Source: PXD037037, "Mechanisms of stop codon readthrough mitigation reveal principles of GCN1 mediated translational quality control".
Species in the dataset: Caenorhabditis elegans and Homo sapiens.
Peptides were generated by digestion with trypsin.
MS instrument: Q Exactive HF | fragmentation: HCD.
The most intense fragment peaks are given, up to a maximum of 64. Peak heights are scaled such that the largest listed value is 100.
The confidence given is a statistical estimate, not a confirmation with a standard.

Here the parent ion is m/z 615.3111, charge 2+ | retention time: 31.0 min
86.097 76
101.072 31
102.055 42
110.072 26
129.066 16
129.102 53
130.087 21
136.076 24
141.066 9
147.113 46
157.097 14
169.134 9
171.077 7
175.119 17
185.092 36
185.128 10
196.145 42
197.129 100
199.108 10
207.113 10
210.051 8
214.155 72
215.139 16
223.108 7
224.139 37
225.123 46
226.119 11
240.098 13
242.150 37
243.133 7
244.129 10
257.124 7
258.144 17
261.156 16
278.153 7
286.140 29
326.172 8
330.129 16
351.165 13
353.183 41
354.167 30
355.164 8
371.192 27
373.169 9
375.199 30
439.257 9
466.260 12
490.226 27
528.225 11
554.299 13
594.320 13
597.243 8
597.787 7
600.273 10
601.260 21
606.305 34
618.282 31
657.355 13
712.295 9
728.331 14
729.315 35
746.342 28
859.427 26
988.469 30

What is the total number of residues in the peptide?
10 amino acid residues.

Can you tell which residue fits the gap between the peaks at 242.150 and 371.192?
A residue mass of 129.043, that of glutamate (E), matches the observed gap of 129.042.

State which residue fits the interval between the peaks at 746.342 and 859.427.
That is a gap of 113.085, so it matches leucine or isoleucine (L/I) (residue mass 113.084).

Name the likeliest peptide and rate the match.
  QLEIQQDNNK (prob. 99%)

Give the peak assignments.
86.097 = immonium L/I; 101.072 = a1; 102.055 = immonium E; 129.102 = y1-18; 130.087 = y1-17; 147.113 = y1; 214.155 = a2; 215.139 = internal-LE-28; 224.139 = b2-18; 225.123 = b2-17; 242.150 = b2; 243.133 = internal-LE; 244.129 = y2-17; 257.124 = internal-QQ; 261.156 = y2; 353.183 = b3-18; 354.167 = b3-17; 371.192 = b3; 375.199 = y3; 490.226 = y4; 594.320 = b5-18; 600.273 = y5-18; 601.260 = y5-17; 606.305 = parent-18^2; 618.282 = y5; 728.331 = y6-18; 729.315 = y6-17; 746.342 = y6; 859.427 = y7; 988.469 = y8

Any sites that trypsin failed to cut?
It has none.